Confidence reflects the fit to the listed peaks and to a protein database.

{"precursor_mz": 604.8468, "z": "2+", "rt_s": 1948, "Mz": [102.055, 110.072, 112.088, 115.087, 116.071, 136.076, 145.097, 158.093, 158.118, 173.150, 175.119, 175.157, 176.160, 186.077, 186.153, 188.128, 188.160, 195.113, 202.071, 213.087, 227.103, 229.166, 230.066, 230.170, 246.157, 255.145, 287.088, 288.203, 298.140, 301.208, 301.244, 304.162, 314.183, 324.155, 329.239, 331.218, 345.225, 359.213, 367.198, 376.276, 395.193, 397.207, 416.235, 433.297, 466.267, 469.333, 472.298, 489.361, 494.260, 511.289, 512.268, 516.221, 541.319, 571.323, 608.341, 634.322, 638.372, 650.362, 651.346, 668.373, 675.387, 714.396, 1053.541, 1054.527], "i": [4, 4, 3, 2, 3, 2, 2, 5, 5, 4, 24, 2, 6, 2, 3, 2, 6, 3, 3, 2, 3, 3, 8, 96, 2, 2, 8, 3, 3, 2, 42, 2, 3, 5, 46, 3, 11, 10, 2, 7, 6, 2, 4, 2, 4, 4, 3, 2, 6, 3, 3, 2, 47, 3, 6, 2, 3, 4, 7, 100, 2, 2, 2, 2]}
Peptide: [TMT6plex]-VPDPPEAVR (prob. 0.95)
Modified residues: a TMT 6/10/11-plex tag on the N-terminus
Monoisotopic mass: 1207.6764 Da
Precursor mass error: +2.2 ppm
Matched intensity: 75%
Bonds covered: 5 of 8
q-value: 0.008
Stretches of unproven order: P2-D3, P5-E6, A7-V8
Interpreted peaks:
| m/z | ion |
|---|---|
| 668.373 | y6 |
| 230.170 | whole tag |
| 541.319 | b3 |
| 329.239 | b1 |
| 301.244 | a1 |
| 175.119 | y1 |
| 345.225 | y3 |
| 651.346 | y6-NH3 |
| 395.193 | internal PPEA |
| 494.260 | internal PPEAV |
| 324.155 | internal PPE |
| 158.093 | y1-NH3 |
| 650.362 | y6-H2O |
| 102.055 | imm. E |
| 298.140 | internal PEA |
| 571.323 | y5 |
| 227.103 | internal PE |
| 112.088 | imm. R-NH3 |
| 195.113 | internal PP |
| 638.372 | b4 |
| 213.087 | internal PD |
| 397.207 | internal PEAV |

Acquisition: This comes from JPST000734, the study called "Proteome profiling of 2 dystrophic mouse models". The sample material stems from Mus musculus. Sample conditions: strain: C57BL/6 background; material: tibialis anterior muscle; health: mixed: healthy and Duchenne muscular dystrophy models; time: 80 weeks of age; multiplexed genotypes: wild type, mdx, mdx52 (3 mice each); fraction: IEF fraction 35. The proteins underwent trypsin digestion. Instrument = Q Exactive; fragmentation = HCD.